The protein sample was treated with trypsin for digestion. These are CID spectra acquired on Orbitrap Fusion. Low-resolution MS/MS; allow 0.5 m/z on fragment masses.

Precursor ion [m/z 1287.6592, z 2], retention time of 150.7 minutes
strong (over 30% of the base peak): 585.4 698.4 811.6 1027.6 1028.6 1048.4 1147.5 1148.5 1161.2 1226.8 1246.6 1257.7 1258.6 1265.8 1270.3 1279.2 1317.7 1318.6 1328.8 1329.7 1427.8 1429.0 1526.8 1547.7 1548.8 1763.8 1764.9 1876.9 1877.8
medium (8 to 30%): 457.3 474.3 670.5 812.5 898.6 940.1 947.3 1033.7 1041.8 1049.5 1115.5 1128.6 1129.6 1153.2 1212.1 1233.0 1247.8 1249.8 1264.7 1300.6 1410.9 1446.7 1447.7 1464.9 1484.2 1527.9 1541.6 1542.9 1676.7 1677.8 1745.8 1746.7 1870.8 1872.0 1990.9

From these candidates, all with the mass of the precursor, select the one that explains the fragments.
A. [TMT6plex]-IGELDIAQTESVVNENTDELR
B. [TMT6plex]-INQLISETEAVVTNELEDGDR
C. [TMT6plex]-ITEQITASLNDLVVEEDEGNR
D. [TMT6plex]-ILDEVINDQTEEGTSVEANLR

Option B, [TMT6plex]-INQLISETEAVVTNELEDGDR. b and y ions that find a matching peak: 0 for A, 22 for B, 2 for C and 1 for D.

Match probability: 0.99
Peak identities:
947.3 → y8
1048.4 → y9
1147.5 → y10
1246.6 → y11
1317.7 → y12
1446.7 → y13
1547.7 → y14
1676.7 → y15
1763.8 → y16
1876.9 → y17
457.3 → b2
585.4 → b3
698.4 → b4
811.6 → b5
898.6 → b6
1027.6 → b7
1128.6 → b8
1257.7 → b9
1328.8 → b10
1427.8 → b11
1526.8 → b12
1300.6 → y12-NH3
1745.8 → y16-H2O
670.5 → a4
812.5 → b5 isotope
1028.6 → b7 isotope
1049.5 → y9 isotope
1148.5 → y10 isotope
1258.6 → b9 isotope
1318.6 → y12 isotope
1329.7 → b10 isotope
1429.0 → b11 isotope
1447.7 → y13 isotope
1527.9 → b12 isotope
1548.8 → y14 isotope
1677.8 → y15 isotope
1746.7 → y16-H2O isotope
1764.9 → y16 isotope